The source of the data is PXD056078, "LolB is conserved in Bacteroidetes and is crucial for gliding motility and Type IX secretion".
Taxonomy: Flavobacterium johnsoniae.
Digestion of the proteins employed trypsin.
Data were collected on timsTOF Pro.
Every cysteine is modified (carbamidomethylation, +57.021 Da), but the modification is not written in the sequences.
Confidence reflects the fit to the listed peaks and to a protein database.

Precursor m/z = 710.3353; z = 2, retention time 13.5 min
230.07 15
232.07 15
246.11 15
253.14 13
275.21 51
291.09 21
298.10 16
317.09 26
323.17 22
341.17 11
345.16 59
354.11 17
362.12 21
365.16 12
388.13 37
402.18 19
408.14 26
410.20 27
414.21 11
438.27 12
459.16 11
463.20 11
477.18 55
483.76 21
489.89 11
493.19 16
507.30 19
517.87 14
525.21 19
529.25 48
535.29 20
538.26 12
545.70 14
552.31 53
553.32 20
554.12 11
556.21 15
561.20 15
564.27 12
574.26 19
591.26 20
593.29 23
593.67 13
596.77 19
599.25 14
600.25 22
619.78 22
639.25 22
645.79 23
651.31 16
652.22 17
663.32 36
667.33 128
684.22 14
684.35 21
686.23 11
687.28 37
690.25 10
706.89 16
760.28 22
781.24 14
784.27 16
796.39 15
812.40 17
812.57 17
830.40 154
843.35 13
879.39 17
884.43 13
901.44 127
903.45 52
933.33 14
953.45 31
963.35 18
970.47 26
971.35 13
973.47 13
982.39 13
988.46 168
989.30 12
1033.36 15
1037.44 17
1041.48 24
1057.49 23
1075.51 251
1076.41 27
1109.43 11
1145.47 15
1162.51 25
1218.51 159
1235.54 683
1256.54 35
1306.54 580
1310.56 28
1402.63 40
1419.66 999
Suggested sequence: IACSSAYDNYKK, probability 99%
Precursor error: +4.2 ppm
Neutral mass: 1418.656 Da
Matched peaks: 275.21: y(2); 438.27: y(3); 552.31: y(4); 667.33: y(5); 830.40: y(6); 901.44: y(7); 988.46: y(8); 1075.51: y(9); 538.26: y(9) 2+; 1235.54: y(10); 345.16: b(3); 982.39: b(9); 1145.47: b(10); 535.29: y(4)-NH3; 812.40: y(6)-H2O; 884.43: y(7)-NH3; 970.47: y(8)-H2O; 1057.49: y(9)-H2O; 529.25: y(9)-H2O 2+; 1218.51: y(10)-NH3; 1256.54: b(11)-NH3; 1419.66: p; 230.07: int. DN